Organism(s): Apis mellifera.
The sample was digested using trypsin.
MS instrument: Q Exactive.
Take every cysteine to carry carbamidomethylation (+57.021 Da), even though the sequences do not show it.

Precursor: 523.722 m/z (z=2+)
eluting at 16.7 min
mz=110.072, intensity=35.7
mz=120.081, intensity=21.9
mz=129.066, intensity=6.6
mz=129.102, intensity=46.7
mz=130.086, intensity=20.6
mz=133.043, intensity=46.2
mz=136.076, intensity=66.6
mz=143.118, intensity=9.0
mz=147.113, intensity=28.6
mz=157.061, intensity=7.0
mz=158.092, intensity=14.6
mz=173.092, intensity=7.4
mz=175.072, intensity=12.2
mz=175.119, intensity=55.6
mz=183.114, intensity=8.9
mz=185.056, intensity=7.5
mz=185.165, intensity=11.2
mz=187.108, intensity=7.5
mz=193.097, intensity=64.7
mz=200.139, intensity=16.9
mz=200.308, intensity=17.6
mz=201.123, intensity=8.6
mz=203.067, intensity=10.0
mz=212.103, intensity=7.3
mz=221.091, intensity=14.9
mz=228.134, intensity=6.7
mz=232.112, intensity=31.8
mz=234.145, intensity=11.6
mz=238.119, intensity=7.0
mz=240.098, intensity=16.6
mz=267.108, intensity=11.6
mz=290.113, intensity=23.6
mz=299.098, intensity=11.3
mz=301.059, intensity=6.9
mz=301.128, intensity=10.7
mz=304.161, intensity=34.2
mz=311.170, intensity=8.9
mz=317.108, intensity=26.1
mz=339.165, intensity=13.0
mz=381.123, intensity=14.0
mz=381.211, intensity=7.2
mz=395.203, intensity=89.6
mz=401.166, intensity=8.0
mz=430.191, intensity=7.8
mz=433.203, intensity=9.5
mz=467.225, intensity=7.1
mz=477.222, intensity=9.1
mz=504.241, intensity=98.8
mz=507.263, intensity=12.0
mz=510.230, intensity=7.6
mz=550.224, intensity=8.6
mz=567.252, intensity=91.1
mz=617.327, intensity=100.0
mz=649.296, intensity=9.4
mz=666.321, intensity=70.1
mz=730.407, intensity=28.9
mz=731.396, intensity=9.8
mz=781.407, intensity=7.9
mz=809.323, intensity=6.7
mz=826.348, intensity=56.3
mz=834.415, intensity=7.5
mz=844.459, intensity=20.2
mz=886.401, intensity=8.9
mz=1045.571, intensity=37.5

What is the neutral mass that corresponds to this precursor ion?
1045.429 Da. Working: subtract the proton mass 1.00728 from the m/z, then multiply by 2.

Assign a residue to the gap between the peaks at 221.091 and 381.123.
Gap of 160.032 observed, consistent with residue mass 160.031 for cysteine (C) with carbamidomethylation.

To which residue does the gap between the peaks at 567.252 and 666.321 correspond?
For a gap of 99.069, the match is valine (V), with residue mass 99.068.

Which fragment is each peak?
y1 +R at 175.119; y3 +GY at 395.203; y4 +D at 510.230; y5 +G at 567.252; y6 +V at 666.321; y7 +C at 826.348; b2 +GY at 221.091; b3 +C at 381.123; y1-17 at 158.092; y5-17 at 550.224; y6-17 at 649.296; y7-17 at 809.323; a2 at 193.097; imm. C(cam) at 133.043; imm. Y at 136.076

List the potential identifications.
GYCVGDGYR
Match probability: 99%
Likely interfering peptide: DSNLIAEER, 2+, precursor 523.76. Ions: b2 at 203.067; y2 at 304.161; b3 at 317.108; b4 at 430.191; y3 at 433.203; y4 at 504.241; y5 at 617.327; y6 at 730.407